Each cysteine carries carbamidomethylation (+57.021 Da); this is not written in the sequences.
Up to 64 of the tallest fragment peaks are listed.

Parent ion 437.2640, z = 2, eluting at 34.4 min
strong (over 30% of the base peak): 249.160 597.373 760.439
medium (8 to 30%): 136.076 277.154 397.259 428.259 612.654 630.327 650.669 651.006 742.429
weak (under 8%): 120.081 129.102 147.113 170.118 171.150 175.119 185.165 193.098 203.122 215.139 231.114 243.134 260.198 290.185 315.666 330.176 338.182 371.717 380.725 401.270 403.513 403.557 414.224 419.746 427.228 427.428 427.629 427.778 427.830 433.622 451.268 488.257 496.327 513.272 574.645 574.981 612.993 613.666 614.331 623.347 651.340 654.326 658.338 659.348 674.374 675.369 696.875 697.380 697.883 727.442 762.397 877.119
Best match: LYTVHLK
Certainty: secure, 99%
Other contenders: -
Share of listed intensity explained: 63%
Cleavages seen: 6 of 6
Protein match: Disintegrin and metalloproteinase domain-containing protein 32 (ADAM32, Q8TC27)
Protein positions: 59-65
Measured neutral mass: 872.513 Da
Annotated peaks: 147.113 = y1; 260.198 = y2; 397.259 = y3; 496.327 = y4; 597.373 = y5; 760.439 = y6; 380.725 = y6(2+); 277.154 = b2; 614.331 = b5; 129.102 = y1-18; 290.185 = y5-18(2+); 742.429 = y6-18; 371.717 = y6-18(2+); 249.160 = a2; 428.259 = precursor-18(2+); 338.182 = internal TVH; 451.268 = internal TVHL; 136.076 = imm. Y

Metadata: The origin of the sample is Homo sapiens. Enzyme used for proteolysis: trypsin. Which fragmentation method? HCD.